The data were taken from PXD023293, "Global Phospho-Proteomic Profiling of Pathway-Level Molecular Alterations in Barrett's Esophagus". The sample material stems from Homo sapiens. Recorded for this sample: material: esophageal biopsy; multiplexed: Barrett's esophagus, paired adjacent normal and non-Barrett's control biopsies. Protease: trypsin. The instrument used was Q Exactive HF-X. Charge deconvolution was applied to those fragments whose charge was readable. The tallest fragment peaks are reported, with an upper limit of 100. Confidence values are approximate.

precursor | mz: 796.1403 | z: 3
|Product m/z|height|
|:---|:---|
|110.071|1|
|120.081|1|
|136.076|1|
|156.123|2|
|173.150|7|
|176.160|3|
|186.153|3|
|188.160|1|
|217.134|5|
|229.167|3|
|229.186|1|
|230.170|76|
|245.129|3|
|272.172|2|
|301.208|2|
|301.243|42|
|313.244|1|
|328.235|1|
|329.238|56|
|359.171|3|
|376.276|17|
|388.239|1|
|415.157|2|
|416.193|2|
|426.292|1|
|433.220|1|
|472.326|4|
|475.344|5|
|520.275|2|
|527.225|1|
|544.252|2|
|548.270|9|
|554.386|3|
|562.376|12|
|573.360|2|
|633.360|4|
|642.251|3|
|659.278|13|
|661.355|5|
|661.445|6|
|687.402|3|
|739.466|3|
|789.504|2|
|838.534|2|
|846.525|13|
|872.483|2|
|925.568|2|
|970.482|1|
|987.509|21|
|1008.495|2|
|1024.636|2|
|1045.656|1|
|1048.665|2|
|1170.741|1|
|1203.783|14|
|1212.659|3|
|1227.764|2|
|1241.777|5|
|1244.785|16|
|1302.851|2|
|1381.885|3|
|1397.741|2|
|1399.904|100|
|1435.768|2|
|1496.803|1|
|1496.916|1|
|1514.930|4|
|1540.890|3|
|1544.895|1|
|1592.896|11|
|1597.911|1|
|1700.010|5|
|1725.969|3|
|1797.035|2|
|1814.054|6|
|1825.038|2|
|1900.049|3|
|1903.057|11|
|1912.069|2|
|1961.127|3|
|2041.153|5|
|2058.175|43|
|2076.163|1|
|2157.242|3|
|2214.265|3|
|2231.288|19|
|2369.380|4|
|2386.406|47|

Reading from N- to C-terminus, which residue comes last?
K, that is, lysine.

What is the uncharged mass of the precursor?
2385.399 Da, i.e. (m/z − 1.00728) × 3.

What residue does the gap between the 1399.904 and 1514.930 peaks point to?
The gap comes to 115.026. The residue that fits is aspartate (D), residue mass 115.027.

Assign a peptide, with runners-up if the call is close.
(tmt)-VPFNGQDPVK(tmt)GQVSVK(tmt)
Confidence in the match: very high, 99%

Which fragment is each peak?
120.081	imm(F)
217.134	PF-CO internal
230.170	whole tag
245.129	PF internal
301.243	a1
329.238	b1
359.171	PFN internal
376.276	y1
415.157	NGQD internal
416.193	PFNG internal
426.292	b2
475.344	y2
544.252	PFNGQ internal
554.386	PVK(tmt) internal
562.376	y3
573.360	b3
659.278	PFNGQD internal
661.445	y4
687.402	b4
739.466	PVK(tmt)GQ internal
789.504	y5
838.534	PVK(tmt)GQV internal
846.525	y6
872.483	b6
970.482	b7-NH3
987.509	b7
1203.783	y7
1302.851	y8
1381.885	y9-H2O
1399.904	y9
1496.916	y10-H2O
1514.930	y10
1540.890	b10
1597.911	b11
1700.010	y12
1725.969	b12
1797.035	y13-NH3
1814.054	y13
1825.038	b13
1912.069	b14
1961.127	y14
2041.153	y15-NH3
2058.175	y15
2386.406	p